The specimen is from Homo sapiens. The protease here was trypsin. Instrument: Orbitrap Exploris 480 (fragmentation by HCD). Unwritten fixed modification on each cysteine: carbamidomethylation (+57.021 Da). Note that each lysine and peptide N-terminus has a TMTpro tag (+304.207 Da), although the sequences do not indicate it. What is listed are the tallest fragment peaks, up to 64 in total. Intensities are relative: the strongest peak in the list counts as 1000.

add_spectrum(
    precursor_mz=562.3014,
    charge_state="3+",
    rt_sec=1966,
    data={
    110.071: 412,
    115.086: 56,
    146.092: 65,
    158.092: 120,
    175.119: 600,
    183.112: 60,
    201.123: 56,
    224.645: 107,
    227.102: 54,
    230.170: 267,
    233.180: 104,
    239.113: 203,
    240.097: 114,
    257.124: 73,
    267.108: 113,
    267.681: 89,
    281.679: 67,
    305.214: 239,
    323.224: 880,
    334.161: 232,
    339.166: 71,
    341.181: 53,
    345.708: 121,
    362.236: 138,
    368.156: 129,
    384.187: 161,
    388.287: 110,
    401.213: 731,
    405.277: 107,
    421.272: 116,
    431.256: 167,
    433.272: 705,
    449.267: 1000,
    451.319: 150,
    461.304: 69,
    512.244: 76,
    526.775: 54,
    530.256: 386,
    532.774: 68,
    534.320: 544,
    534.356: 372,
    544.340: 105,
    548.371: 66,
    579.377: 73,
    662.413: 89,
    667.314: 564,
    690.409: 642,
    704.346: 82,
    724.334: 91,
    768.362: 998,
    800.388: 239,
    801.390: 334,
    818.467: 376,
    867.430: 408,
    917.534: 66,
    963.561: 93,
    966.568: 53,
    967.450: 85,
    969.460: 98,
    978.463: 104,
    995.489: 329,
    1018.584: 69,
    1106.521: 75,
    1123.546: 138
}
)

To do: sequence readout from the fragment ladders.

The precursor m/z of 562.3014 at charge 3+ translates to a neutral mass of 1683.882 Da.

From the C-terminus, the y series, with water plus one proton (19.018) as its origin:
y1 175.119: +156.101 = R
y3 401.213: +226.094 = tentatively E + P, order unknown
y4 530.256: +129.043 = E
y5 667.314: +137.058 = H
y6 768.362: +101.048 = T
y7 867.430: +99.068 = V
y8 995.489: +128.059 = Q
y9 1123.546: +128.057 = Q
Beyond the last y ion, up to the whole peptide (MH+): 561.34 = tentatively R + T, after taking off the terminal +304.21, order unknown

b series | from N-terminus | start H+ (1.007):
b1 362.236: +361.229 = G with the terminal +304.21
b2 449.267: +87.031 = S
b4 690.409: +241.142 = tentatively L/I + Q, order unknown
b5 818.467: +128.058 = Q
b6 917.534: +99.067 = V
b7 1018.584: +101.050 = T

b 449.267 plus y 1123.546 differs from the neutral mass plus two protons by 113.08 = L/I

Partial sequence: GSLQQVTHE[226.094]R. Each L may be isoleucine.

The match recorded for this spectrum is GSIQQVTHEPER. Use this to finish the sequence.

226.094 = PE (calculated 226.095)
The whole peptide comes to 1683.886 Da, against 1683.882 measured.

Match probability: 99%
Peaks accounted for: 175.119 y1, 401.213 y3, 530.256 y4, 667.314 y5, 334.161 y5(2+), 768.362 y6, 867.430 y7, 995.489 y8, 1123.546 y9, 362.236 b1, 449.267 b2, 690.409 b4, 818.467 b5, 917.534 b6, 1018.584 b7, 158.092 y1-17, 384.187 y3-17, 512.244 y4-18, 978.463 y8-17, 1106.521 y9-17, 431.256 b2-18, 544.340 b3-18, 421.272 a2, 534.356 a3, 662.413 a4, 183.112 int. SI-18, 201.123 int. SI, 227.102 int. EP, 239.113 int. TH, 257.124 int. QQ, 267.108 int. HE, 368.156 int. THE, 110.071 immonium H, 305.214 whole tag